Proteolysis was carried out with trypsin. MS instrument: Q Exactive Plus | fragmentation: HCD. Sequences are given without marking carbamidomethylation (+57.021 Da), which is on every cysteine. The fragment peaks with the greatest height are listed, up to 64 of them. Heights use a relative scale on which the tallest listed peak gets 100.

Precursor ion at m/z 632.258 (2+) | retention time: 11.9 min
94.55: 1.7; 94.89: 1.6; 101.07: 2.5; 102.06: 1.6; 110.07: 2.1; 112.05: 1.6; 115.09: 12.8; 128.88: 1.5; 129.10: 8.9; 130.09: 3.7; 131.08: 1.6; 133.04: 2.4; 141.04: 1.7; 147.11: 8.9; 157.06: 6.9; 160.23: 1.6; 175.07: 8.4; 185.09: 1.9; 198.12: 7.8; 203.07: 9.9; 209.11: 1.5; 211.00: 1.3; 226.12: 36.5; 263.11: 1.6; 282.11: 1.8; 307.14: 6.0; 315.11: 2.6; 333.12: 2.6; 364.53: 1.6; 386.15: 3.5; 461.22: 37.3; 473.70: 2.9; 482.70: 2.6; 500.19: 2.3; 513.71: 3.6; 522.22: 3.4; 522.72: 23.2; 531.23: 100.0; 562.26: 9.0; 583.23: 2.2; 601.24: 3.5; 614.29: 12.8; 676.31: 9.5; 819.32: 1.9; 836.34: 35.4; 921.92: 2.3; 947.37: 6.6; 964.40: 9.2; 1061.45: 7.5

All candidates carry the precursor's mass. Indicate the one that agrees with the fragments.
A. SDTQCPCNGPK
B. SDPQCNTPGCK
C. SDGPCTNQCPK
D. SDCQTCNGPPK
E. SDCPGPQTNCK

B
Matches (b and y ions) = 4 for A, 11 for B, 4 for C, 4 for D and 5 for E.

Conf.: high, 99%
Fragment ions:
101.07,imm. Q
129.10,y1-H2O
130.09,y1-NH3
133.04,imm. C(cam)
147.11,y1
175.07,a2
198.12,int. PQ-CO
203.07,b2
226.12,int. PQ
282.11,b3-H2O
307.14,y2
315.11,int. PGC
386.15,int. PQC
461.22,y4
473.70,y8-H2O^2
482.70,y8^2
500.19,int. PQCN
522.22,y9-H2O^2
522.72,y9-NH3^2
531.23,y9^2
562.26,y5
601.24,int. PQCNT
676.31,y6
819.32,y7-NH3
836.34,y7
947.37,y8-NH3
964.40,y8
1061.45,y9